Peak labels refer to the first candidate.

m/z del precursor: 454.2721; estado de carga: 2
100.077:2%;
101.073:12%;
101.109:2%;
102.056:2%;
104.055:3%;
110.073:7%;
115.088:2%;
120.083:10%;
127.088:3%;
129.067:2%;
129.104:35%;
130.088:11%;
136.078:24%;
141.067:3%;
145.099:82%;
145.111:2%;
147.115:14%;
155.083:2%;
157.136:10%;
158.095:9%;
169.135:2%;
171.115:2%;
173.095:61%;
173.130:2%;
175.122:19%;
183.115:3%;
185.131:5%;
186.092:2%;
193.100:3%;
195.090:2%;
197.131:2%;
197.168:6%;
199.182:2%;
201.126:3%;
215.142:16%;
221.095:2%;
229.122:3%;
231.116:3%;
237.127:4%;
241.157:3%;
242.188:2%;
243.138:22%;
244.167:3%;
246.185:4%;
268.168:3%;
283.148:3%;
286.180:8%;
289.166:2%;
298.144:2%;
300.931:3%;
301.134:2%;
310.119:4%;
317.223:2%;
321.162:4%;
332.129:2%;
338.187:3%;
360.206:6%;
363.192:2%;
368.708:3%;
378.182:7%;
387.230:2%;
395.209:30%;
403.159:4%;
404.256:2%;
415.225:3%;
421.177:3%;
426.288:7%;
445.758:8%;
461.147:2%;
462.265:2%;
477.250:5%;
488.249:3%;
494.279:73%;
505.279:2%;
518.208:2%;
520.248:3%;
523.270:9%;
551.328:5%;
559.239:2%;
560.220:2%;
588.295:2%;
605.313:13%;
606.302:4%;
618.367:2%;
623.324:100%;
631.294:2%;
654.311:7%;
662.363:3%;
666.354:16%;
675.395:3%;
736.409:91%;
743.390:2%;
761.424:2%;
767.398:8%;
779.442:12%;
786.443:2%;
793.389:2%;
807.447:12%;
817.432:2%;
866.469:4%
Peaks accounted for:
* 129.104 = y1-H2O
* 666.354 = y6
* 147.115 = y1
* 779.442 = y7
* 130.088 = y1-NH3
* 120.083 = Imm-F
* 445.758 = precursor-NH3²⁺
* 551.328 = y5
* 246.185 = y2
* 662.363 = b6
* 242.188 = b2
* 387.230 = y4-NH3
* 101.109 = a1
* 404.256 = y4
* 317.223 = y3
* 761.424 = b7
Suggested sequence: KIDFSAVK, high, 90%
Mass error: +13.4 ppm
Backbone bonds with an ion: 7 of 7
Protein match: Ribonuclease R (rnr, A0A1D2JW07)
Location: 705-712
Protein's organism: Brochothrix thermosphacta
Neutral mass: 906.530 Da
Probable co-eluting peptide: TAIEVGYR (2+), giving b2 173.095, y1 175.122, b3 286.180, y2 338.187, y3 395.209, b4 415.225, y4 494.279, y5 623.324, y6 736.409, y7 807.447

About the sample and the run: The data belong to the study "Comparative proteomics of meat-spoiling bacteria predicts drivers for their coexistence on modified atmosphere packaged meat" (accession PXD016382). Conditions of this sample: material: bacterial cells; medium: meat simulation medium; time: exponential growth phase. The digestion used trypsin. Tandem mass spectra were obtained on Q Exactive HF-X by means of HCD fragmentation.